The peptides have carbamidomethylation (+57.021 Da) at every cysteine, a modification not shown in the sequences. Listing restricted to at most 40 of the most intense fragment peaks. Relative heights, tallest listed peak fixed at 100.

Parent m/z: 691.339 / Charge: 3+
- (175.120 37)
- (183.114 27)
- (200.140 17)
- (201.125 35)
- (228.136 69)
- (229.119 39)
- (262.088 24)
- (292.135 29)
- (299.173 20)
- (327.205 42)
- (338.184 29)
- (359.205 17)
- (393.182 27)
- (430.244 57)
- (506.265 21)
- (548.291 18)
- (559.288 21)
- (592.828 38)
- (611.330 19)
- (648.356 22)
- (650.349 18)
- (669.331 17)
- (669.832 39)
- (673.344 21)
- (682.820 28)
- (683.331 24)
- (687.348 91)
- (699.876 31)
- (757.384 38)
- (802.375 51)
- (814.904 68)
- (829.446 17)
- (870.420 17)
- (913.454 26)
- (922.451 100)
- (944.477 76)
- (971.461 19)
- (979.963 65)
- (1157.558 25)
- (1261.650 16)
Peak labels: y1 +R at 175.120; y3 +PS at 359.205; y4 +A at 430.244; y5 +E at 559.288; y6 +Q at 687.348; y7 +D at 802.375; y10^2 +RII at 592.828; y12^2 +VD at 699.876; y13^2 +D at 757.384; y14^2 +D at 814.904; y16^2 +SQ at 922.451; y17^2 +D at 979.963; b2 +ID at 229.119; b10 at 1157.558; y6-18 at 669.331; y7-17^2 at 393.182; y9-17^2 at 506.265; y15-17^2 at 870.420; a2 at 201.125
Top hit: IDSQDDVDRIIDQEAPSR
P(correct): 0.99
Formula: C84H138N26O35
Theoretical neutral mass: 2070.9818 Da
Backbone bonds with an ion: 13 of 17
From protein: Putative conserved secreted protein (A0A4D5RMX9)
Taxon: Ixodes scapularis
Observed mass: 2070.995 Da

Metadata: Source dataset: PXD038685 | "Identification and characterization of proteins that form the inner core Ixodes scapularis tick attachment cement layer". The study's record names Ixodes scapularis and Oryctolagus cuniculus. Protease for the digest: trypsin. These spectra were measured on Q Exactive HF.